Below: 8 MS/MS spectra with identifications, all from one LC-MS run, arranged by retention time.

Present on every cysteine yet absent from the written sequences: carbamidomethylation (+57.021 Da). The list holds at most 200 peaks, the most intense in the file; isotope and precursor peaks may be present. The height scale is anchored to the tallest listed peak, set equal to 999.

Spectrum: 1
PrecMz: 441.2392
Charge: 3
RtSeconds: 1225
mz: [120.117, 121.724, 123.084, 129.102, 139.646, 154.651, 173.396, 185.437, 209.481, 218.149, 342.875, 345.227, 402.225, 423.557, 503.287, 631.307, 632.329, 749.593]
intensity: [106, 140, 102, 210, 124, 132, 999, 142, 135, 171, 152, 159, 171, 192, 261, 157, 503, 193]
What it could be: {"KIVM(+15.99)TTEDGIAK": 0.90}
Mass error: -0.1 ppm | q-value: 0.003 | Neutral mass: 1320.696 Da | Residues whose order the peaks leave open: K1-T6, D8-I10, A11-K12
Matched peaks: y1-H2O+ at 129.102, y2+ at 218.149, y5+ at 503.287, y6+ at 632.329

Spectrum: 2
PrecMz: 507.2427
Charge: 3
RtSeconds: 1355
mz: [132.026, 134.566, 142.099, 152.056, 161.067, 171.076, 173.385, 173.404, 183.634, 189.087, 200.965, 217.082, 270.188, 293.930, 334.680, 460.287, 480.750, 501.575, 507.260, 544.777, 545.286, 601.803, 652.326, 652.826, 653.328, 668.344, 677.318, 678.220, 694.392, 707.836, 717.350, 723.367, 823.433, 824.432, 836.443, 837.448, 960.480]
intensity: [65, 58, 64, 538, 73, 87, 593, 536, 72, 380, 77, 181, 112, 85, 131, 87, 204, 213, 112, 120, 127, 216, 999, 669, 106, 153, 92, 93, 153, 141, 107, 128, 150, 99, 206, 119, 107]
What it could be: {"SETNGAHESFSVVR": 0.99}
Mass error: -0.0 ppm | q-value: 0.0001 | Neutral mass: 1518.706 Da | Residues whose order the peaks leave open: S1-E2, G5-A6, S9-F10, S11-R14
Matched peaks: a2+ at 189.087, b2+ at 217.082, y4+ at 460.287, y8++ at 480.750, precursor-NH3+++ at 501.575, y10++ at 544.777, y11++ at 601.803, y12++ at 652.326, y12++ isotope at 652.826, y12++ 2nd isotope at 653.328, y6+ at 694.392, y13-H2O++ at 707.836, y7+ at 823.433, y7+ isotope at 824.432, y8+ at 960.480

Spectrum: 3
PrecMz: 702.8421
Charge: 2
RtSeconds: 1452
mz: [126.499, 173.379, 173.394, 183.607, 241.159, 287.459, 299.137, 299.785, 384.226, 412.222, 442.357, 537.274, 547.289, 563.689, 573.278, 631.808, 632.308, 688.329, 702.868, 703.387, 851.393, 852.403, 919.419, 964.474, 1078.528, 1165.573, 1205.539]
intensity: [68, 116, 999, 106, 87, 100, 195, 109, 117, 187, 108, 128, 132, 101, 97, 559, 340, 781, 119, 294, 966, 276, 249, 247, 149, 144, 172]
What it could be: {"AAPSNIYPTADER": 0.90}
Mass error: +1.1 ppm | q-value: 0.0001 | Neutral mass: 1403.670 Da | Residues whose order the peaks leave open: P3-S4, P8-R13
Matched peaks: int PSN at 299.137, int PSNI at 412.222, b6-NH3+ at 537.274, y11++ at 631.808, y11++ isotope at 632.308, y6+ at 688.329, y7+ at 851.393, y7+ isotope at 852.403, y8+ at 964.474, y9+ at 1078.528

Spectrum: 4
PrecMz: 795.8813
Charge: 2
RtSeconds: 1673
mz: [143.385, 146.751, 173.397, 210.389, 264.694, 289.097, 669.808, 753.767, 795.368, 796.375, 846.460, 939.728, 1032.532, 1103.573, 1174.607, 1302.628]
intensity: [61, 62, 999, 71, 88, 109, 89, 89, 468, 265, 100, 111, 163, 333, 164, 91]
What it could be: {"AGCQAAADETLASGLR": 0.90}
Mass error: +0.8 ppm | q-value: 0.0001 | Neutral mass: 1589.748 Da | Residues whose order the peaks leave open: A1-C3, A7-R16
Matched peaks: b3+ at 289.097, y10+ at 1032.532, y11+ at 1103.573, y12+ at 1174.607

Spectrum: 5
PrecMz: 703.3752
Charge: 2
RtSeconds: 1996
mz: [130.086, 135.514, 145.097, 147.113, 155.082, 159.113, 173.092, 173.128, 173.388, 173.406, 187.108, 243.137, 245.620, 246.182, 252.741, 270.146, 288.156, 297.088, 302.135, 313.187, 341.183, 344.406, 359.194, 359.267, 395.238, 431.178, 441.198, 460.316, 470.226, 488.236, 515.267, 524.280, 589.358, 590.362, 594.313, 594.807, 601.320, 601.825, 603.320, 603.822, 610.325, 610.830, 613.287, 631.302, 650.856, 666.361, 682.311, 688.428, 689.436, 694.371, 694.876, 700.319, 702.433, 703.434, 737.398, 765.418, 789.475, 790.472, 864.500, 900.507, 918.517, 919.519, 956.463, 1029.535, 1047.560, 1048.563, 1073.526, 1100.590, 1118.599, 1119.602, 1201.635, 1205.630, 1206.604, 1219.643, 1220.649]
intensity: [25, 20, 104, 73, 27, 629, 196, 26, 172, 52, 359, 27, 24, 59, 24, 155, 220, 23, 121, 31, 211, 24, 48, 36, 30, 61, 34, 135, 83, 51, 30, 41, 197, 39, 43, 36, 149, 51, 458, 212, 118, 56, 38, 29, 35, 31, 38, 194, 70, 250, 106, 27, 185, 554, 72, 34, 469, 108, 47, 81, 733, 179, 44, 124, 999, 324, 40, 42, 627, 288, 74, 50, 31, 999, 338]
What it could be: {"SVTAEETVETLVK": 0.99}
Mass error: +0.8 ppm | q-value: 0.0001 | Neutral mass: 1404.736 Da | Residues whose order the peaks leave open: S1-V2
Matched peaks: y1-NH3+ at 130.086, int TA-CO at 145.097, y1+ at 147.113, int TA-H2O at 155.082, a2+ at 159.113, int TA at 173.092, b2+ at 187.108, y2+ at 246.182, b3-H2O+ at 270.146, b3+ at 288.156, int TAE at 302.135, b4-H2O+ at 341.183, b4+ at 359.194, y3+ at 359.267, y7++ at 395.238, int TAEE at 431.178, y4+ at 460.316, b5-H2O+ at 470.226, b5+ at 488.236, y9++ at 524.280, y5+ at 589.358, y5+ isotope at 590.362, y11-H2O++ at 601.320, y11-H2O++ isotope at 601.825, y11++ at 610.325, y11++ isotope at 610.830, y12-H2O++ at 650.856, y6+ at 688.428, y6+ isotope at 689.436, precursor-H2O++ at 694.371, precursor-H2O++ isotope at 694.876, b7-H2O+ at 700.319, y7+ at 789.475, y7+ isotope at 790.472, y8-H2O+ at 900.507, y8+ at 918.517, y8+ isotope at 919.519, y9+ at 1047.560, y9+ isotope at 1048.563, y10-H2O+ at 1100.590, y10+ at 1118.599, y10+ isotope at 1119.602, y11-H2O+ at 1201.635, y11+ at 1219.643, y11+ isotope at 1220.649

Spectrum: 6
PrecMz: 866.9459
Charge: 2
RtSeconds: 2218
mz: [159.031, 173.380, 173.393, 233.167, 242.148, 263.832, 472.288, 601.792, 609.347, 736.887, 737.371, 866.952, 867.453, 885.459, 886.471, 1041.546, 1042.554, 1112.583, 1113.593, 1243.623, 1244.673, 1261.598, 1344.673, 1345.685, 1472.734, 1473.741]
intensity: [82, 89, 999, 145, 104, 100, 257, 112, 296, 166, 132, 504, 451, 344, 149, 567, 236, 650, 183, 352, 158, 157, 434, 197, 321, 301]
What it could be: {"FIGATMAGVFEHPSLR": 0.99}
Mass error: +0.3 ppm | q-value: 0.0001 | Neutral mass: 1731.877 Da | Residues whose order the peaks leave open: F1-I2, G3-A4, G8-V9, F10-E11, P13-R16
Matched peaks: a2+ at 233.167, int IGA at 242.148, y4+ at 472.288, y5+ at 609.347, y7+ at 885.459, y9+ at 1041.546, y9+ isotope at 1042.554, y10+ at 1112.583, y10+ isotope at 1113.593, y11+ at 1243.623, b12+ at 1261.598, y12+ at 1344.673, y12+ isotope at 1345.685, y14+ at 1472.734, y14+ isotope at 1473.741

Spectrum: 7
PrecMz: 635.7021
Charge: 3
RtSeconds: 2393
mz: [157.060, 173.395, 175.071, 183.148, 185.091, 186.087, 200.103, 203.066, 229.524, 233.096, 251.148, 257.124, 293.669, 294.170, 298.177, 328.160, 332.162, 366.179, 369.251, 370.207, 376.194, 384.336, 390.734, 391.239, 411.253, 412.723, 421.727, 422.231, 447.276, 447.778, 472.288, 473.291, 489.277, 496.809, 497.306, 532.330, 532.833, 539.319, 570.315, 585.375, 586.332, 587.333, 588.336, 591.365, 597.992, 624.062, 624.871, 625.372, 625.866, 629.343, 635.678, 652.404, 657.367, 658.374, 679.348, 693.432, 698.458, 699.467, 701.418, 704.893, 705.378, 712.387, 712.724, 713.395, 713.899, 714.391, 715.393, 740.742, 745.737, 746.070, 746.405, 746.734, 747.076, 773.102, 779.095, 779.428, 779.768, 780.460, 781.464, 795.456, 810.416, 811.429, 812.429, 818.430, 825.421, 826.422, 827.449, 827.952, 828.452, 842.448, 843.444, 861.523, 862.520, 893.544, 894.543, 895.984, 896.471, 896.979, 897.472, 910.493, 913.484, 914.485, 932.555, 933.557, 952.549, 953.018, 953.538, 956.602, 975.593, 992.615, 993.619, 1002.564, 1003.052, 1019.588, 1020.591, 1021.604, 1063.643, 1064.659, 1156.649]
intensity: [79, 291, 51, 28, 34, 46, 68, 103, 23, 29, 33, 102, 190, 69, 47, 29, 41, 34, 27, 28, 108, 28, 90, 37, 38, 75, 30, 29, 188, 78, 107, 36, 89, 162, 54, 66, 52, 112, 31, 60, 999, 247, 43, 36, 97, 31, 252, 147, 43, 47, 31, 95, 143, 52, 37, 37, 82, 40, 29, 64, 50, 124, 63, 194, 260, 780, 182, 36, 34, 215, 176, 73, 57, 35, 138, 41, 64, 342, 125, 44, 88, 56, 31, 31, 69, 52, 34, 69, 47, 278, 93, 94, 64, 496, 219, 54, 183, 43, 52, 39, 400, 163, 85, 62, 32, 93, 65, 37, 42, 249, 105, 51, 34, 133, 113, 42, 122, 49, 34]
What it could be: {"SPIIQLQLVAQGAPLGSGR": 0.98}
Mass error: +0.1 ppm | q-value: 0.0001 | Neutral mass: 1904.084 Da | Residues whose order the peaks leave open: S1-P2, I4-Q5, G16-R19
Matched peaks: b2+ at 185.091, int QG at 186.087, int AQ at 200.103, int AQG at 257.124, y6++ at 293.669, y6++ isotope at 294.170, b3+ at 298.177, int AQGA at 328.160, int QLQ at 370.207, y4+ at 376.194, y9-H2O++ at 412.723, y9++ at 421.727, y9++ isotope at 422.231, y5+ at 489.277, b5+ at 539.319, y6+ at 586.332, y6+ isotope at 587.333, y6+ 2nd isotope at 588.336, b6+ at 652.404, y7+ at 657.367, y7+ isotope at 658.374, int PIIQLQ at 693.432, y8+ at 714.391, y8+ isotope at 715.393, b7+ at 780.460, b7+ isotope at 781.464, y16-H2O++ at 795.456, y9-NH3+ at 825.421, y9-NH3+ isotope at 826.422, y9+ at 842.448, y9+ isotope at 843.444, b8+ at 893.544, b8+ isotope at 894.543, y10+ at 913.484, y10+ isotope at 914.485, b9-NH3+ at 975.593, b9+ at 992.615, b9+ isotope at 993.619, b10+ at 1063.643

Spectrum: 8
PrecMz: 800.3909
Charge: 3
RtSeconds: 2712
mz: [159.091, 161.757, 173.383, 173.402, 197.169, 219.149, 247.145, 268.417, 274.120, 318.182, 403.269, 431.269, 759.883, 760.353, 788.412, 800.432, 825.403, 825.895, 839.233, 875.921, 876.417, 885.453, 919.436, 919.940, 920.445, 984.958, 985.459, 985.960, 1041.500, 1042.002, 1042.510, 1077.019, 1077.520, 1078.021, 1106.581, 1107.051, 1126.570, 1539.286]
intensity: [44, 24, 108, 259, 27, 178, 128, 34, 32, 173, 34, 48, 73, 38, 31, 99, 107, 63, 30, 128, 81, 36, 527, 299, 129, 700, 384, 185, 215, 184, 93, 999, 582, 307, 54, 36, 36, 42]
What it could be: {"FVALMSTMSEVLALESDDRER": 0.90}
Mass error: +0.0 ppm | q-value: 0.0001 | Neutral mass: 2398.151 Da | Residues whose order the peaks leave open: S9-R21
Matched peaks: a2+ at 219.149, b2+ at 247.145, b3+ at 318.182, a4+ at 403.269, b4+ at 431.269, y13++ at 759.883, y14++ at 825.403, y15++ at 875.921, y15++ isotope at 876.417, y16++ at 919.436, y16++ isotope at 919.940, y16++ 2nd isotope at 920.445, y17++ at 984.958, y17++ isotope at 985.459, y17++ 2nd isotope at 985.960, y18++ at 1041.500, y18++ isotope at 1042.002, y18++ 2nd isotope at 1042.510, y19++ at 1077.019, y19++ isotope at 1077.520, y19++ 2nd isotope at 1078.021, y20++ at 1126.570

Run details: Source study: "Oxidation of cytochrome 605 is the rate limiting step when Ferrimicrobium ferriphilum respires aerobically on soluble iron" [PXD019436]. Sample: Ferrimicrobium acidiphilum DSM 19497. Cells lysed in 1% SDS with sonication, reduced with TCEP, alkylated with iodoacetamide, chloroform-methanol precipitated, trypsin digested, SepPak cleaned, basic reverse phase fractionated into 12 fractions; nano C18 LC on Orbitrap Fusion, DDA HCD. Peptides were generated by digestion with trypsin. Acquisition details: instrument Orbitrap Fusion, fragmentation HCD.